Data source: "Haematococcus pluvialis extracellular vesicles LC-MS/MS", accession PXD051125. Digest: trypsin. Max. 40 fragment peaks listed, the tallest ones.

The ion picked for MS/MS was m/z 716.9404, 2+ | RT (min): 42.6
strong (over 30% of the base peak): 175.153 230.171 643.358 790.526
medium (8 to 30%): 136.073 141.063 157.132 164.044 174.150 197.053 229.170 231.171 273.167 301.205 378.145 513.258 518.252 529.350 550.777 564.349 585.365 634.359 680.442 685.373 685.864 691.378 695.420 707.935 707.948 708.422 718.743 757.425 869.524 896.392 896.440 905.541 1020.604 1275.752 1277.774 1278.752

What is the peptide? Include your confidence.
  (+229.16)-AINDLLSTK(+229.16), probability 95%

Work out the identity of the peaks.
230.171 whole tag, 301.205 b1, 564.349 y3, 643.358 b4, 707.935 p-18(2+), 708.422 p-17(2+), 790.526 y5, 869.524 b6, 905.541 y6

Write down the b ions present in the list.
b1, b4 and b6.

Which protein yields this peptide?
Uncharacterized protein (HaLaN_28194, A0A6A0AA88, Haematococcus lacustris), residues 24 to 32.

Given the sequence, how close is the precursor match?
Theory gives m/z 716.9424; the error is then -2.8 ppm.